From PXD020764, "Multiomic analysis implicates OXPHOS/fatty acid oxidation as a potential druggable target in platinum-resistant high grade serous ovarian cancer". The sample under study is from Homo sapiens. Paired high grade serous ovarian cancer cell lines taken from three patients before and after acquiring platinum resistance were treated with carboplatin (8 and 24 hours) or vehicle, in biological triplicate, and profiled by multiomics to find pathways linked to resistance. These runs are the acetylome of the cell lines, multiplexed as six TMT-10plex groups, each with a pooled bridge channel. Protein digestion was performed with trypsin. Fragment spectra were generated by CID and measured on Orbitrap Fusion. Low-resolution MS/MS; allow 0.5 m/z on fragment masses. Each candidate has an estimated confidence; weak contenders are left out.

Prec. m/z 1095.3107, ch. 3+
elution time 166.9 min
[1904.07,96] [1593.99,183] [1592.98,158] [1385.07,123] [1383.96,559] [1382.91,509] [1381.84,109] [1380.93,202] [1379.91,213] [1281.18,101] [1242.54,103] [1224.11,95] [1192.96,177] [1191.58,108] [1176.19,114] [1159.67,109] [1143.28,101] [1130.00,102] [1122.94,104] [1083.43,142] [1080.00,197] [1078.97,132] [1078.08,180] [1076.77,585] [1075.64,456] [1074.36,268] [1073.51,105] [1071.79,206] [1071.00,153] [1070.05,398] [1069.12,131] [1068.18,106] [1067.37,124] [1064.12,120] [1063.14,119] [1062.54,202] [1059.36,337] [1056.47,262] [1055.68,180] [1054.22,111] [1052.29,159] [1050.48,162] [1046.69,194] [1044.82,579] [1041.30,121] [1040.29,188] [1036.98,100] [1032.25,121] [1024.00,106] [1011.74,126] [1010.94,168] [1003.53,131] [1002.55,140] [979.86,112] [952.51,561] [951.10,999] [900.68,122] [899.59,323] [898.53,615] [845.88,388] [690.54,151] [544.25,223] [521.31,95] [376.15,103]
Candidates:
#1 (tmt)-NLLEISGPETVPLPN(deam)VPSIALPSK(ac)PAK(tmt) selected as M+1 (80%)
#2 (tmt)-N(deam)LLEISGPETVPLPNVPSIALPSK(ac)PAK(tmt) selected as M+1 (5%)
#3 anything else (15%)
Protein match: Charged multivesicular body protein 4b (CHMP4B, Q9H444)
Position in protein: 179-205
Taxon: Homo sapiens
Observed mass: 3282.910 Da (M+1 peak)
Ions assigned, assuming the first: 951.10 -> y16^2, 898.53 -> y6, 1044.82 -> b18^2, 952.51 -> b16^2, 1382.91 -> b11, 845.88 -> b14^2 or y14^2, 1379.91 -> y11, 1380.93 -> y11 isotope, 1593.99 -> y13, 1192.96 -> y21^2, 1592.98 -> b13, 690.54 -> y11^2, 1904.07 -> b16